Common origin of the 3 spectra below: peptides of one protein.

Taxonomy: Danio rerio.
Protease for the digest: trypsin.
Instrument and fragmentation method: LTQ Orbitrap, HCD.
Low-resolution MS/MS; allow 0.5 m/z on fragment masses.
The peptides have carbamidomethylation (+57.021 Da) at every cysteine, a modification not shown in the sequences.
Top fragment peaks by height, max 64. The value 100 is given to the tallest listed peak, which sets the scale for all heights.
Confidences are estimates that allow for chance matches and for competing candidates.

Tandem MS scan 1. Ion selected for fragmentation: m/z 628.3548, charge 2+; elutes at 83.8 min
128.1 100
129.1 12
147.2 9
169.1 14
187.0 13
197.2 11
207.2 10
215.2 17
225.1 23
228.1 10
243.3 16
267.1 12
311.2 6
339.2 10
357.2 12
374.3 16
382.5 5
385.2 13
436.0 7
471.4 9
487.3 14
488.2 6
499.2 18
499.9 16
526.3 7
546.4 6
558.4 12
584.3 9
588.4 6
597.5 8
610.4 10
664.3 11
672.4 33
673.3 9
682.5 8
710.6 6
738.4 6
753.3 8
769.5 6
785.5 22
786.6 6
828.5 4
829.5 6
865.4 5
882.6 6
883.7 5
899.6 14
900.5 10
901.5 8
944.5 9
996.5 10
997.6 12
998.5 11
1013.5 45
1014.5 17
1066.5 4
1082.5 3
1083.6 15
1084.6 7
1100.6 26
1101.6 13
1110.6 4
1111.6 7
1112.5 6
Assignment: (ac)-ISNNLNALNIK
ID confidence: probable, 85%
Other candidates: none found
Fragment ions: y(1) +K = 147.2 | y(3) +NI = 374.3 | y(4) +L = 487.3 | y(5) +A = 558.4 | y(6) +N = 672.4 | y(7) +L = 785.5 | y(8) +N = 899.6 | y(9) +N = 1013.5 | y(10) +S = 1100.6 | b(2) +(ac)-IS = 243.3 | b(3) +N = 357.2 | b(4) +N = 471.4 | b(5) +L = 584.3 | b(7) +NA = 769.5 | b(9) +LN = 996.5 | b(2)-H2O = 225.1 | b(3)-H2O = 339.2 | a(1) = 128.1 | a(2) = 215.2 | y(4) isotope = 488.2 | y(6) isotope = 673.3 | y(7) isotope = 786.6 | y(8) isotope = 900.5 | y(9) isotope = 1014.5 | y(10) isotope = 1101.6

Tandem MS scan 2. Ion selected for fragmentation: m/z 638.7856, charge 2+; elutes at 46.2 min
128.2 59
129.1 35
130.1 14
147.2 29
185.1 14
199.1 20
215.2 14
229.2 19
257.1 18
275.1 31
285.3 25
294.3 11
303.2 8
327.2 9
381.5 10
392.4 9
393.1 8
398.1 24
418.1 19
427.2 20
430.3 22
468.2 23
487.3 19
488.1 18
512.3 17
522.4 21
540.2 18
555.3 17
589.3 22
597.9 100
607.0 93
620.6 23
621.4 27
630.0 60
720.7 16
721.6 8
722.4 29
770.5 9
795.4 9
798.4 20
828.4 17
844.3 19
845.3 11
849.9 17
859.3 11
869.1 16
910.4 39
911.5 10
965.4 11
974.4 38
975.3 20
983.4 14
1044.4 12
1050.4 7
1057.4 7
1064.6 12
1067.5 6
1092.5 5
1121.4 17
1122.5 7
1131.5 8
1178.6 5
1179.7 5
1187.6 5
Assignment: (ac)-IFDHNEANM(ox)K
ID confidence: probable, 85%
Other candidates: none found
Fragment ions: y(1) +K = 147.2 | y(2) +M(ox) = 294.3 | y(6) = 722.4 | y(7) +H = 859.3 | y(7)++ = 430.3 | y(8) +D = 974.4 | y(9) +F = 1121.4 | b(2) +(ac)-IF = 303.2 | b(3) +D = 418.1 | b(4) +H = 555.3 | b(6) +NE = 798.4 | b(8) +AN = 983.4 | b(2)-H2O = 285.3 | b(8)-H2O = 965.4 | a(1) = 128.2 | a(2) = 275.1 | parent-H2O++ = 630.0 | y(8) isotope = 975.3 | y(9) isotope = 1122.5

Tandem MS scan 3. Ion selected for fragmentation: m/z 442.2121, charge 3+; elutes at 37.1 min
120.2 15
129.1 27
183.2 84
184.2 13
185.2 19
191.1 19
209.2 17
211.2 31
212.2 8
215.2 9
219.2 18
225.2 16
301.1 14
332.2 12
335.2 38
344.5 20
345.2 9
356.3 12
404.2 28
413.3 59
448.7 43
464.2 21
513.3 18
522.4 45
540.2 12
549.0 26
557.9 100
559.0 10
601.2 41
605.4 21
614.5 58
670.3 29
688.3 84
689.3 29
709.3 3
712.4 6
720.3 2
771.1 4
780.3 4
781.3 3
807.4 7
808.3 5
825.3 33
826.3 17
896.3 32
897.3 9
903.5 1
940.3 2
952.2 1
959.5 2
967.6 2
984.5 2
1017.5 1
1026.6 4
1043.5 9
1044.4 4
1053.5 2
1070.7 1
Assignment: PLAFAHSHECR
ID confidence: secure, 99%
Other candidates: none found
Fragment ions: y(2) +CR = 335.2 | y(3) +E = 464.2 | y(4) +H = 601.2 | y(4)++ = 301.1 | y(5) +S = 688.3 | y(5)++ = 344.5 | y(6) +H = 825.3 | y(6)++ = 413.3 | y(7) +A = 896.3 | y(7)++ = 448.7 | y(8) +F = 1043.5 | y(8)++ = 522.4 | y(9)++ +A = 557.9 | y(10)++ +L = 614.5 | b(2) +PL = 211.2 | b(4)++ +AF = 215.2 | y(6)-H2O = 807.4 | y(8)-H2O++ = 513.3 | y(10)-H2O++ = 605.4 | a(2) = 183.2 | imm(F) = 120.2 | y(5) isotope = 689.3 | y(6) isotope = 826.3 | y(7) isotope = 897.3 | y(8) isotope = 1044.4

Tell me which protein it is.
Apolipoprotein Bb, tandem duplicate 1 isoform X1 (apobb.1, A0A8M2B7H0).